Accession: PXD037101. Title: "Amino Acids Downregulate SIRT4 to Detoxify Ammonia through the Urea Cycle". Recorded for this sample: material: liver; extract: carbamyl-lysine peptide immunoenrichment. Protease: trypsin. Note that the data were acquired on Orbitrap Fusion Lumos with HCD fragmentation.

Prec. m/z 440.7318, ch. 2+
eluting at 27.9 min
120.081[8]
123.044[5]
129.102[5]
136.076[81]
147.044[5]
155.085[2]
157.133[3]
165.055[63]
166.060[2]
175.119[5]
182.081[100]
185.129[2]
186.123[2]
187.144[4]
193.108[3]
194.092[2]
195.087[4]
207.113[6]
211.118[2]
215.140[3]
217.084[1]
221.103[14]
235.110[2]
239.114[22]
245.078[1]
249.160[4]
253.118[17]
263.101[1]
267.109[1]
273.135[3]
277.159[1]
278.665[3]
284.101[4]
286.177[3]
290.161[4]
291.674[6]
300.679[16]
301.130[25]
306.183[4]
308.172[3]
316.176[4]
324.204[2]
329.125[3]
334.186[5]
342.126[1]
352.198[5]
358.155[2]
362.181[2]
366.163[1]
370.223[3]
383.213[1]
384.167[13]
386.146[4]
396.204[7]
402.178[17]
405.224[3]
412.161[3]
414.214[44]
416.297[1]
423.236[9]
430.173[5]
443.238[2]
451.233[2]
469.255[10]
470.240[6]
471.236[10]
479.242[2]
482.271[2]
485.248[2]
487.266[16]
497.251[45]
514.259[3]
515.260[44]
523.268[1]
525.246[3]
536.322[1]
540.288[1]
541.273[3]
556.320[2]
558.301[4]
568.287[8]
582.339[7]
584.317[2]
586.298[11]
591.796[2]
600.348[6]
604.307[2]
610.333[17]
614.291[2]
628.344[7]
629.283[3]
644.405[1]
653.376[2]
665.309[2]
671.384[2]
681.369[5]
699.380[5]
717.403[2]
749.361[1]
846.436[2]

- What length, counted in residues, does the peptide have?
  Number of residues: 7.

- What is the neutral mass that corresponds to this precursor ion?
  879.449 Da, where the mass equals 2 times (m/z − 1.00728).

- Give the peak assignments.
  * 136.076 = imm(Y)
* 157.133 = int. IA-CO
* 182.081 = y1
* 185.129 = int. IA
* 187.144 = int. TI-CO
* 211.118 = int. HT-CO
* 215.140 = int. TI
* 221.103 = int. HT-H2O
* 235.110 = y2-H2O
* 239.114 = int. HT
* 249.160 = a2
* 253.118 = y2
* 273.135 = int. YH-CO
* 286.177 = int. TIA
* 301.130 = int. YH
* 334.186 = int. HTI-H2O
* 352.198 = int. HTI
* 384.167 = int. YHT-H2O
* 396.204 = b3-H2O
* 402.178 = int. YHT
* 414.214 = b3
* 423.236 = int. HTIA
* 487.266 = a4
* 497.251 = b4-H2O
* 515.260 = b4
* 586.298 = y5-H2O
* 600.348 = a5
* 604.307 = y5
* 610.333 = b5-H2O
* 628.344 = b5
* 671.384 = a6
* 681.369 = b6-H2O
* 699.380 = b6
* 749.361 = y6-H2O

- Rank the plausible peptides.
  IYHTIAY
Conf.: fairly high